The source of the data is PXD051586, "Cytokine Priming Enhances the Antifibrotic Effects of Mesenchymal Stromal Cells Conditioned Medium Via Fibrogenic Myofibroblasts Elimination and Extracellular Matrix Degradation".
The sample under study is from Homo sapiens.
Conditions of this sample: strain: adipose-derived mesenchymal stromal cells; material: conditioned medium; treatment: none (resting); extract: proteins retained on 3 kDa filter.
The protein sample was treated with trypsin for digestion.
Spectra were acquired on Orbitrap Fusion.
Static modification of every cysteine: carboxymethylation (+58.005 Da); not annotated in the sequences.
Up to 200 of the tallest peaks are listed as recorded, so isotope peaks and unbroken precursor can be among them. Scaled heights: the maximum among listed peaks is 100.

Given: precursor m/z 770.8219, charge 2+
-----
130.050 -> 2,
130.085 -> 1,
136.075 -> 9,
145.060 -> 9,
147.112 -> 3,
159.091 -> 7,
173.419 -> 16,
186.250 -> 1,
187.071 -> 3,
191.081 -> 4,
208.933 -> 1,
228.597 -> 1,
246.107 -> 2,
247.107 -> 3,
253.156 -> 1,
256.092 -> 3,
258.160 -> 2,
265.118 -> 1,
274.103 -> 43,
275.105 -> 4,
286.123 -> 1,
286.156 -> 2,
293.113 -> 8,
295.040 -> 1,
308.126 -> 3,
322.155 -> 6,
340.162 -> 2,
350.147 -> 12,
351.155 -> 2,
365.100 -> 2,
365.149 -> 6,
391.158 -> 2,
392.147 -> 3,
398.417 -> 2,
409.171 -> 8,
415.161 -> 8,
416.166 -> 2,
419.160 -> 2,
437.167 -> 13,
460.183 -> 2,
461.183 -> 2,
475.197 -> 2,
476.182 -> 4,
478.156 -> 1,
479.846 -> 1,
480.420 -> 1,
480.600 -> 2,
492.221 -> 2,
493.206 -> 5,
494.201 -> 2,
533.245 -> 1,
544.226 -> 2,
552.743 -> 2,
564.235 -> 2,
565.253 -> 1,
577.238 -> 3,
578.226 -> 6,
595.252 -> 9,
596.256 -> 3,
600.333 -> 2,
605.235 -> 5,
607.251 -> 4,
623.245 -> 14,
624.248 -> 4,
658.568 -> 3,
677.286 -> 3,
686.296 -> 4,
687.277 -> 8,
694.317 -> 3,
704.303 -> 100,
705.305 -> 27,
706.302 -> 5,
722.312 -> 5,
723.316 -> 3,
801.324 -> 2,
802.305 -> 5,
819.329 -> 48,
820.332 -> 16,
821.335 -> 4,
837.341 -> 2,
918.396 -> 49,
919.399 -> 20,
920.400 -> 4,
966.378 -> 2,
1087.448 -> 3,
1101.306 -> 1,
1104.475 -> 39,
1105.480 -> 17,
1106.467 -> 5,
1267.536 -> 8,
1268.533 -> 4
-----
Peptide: SGEYWVDPNQGCK
ID confidence: 99%
Modified residues: only the fixed ones; Molecular formula: C66H93N17O24S; Error: -0.5 ppm; Species: Homo sapiens; Precursor neutral mass: 1539.629 Da
What each peak is: y_1 (147.112) | y_2 (308.126) | y_3 (365.149) | y_4 (493.206) | y_5 (607.251) | y_6 (704.303) | y_7 (819.329) | y_8 (918.396) | y_9 (1104.475) | y_9++ (552.743) | y_10 (1267.536) | b_2 (145.060) | b_3 (274.103) | b_4 (437.167) | b_5 (623.245) | b_6 (722.312) | b_7 (837.341) | y_1-NH3 (130.085) | y_4-H2O (475.197) | y_4-NH3 (476.182) | y_6-NH3 (687.277) | y_7-H2O (801.324) | y_7-NH3 (802.305) | y_9-NH3 (1087.448) | y_9-NH3++ (544.226) | b_3-H2O (256.092) | b_4-H2O (419.160) | b_5-H2O (605.235) | a_3 (246.107) | a_4 (409.171) | a_5 (595.252) | a_6 (694.317) | int. GE (187.071) | int. WV-CO (258.160) | int. EY-CO (265.118) | int. WV (286.156) | int. EY (293.113) | int. YW-CO (322.155) | int. PNQ (340.162) | int. YW (350.147) | immonium Y (136.075) | immonium W (159.091) | b_3 13C (275.105) | a_5 13C (596.256) | b_5 13C (624.248) | y_6 13C (705.305) | y_6 13C2 (706.302) | b_6 13C (723.316) | y_7 13C (820.332) | y_7 13C2 (821.335) | y_8 13C (919.399) | y_8 13C2 (920.400) | y_9 13C (1105.480) | y_10 13C (1268.533)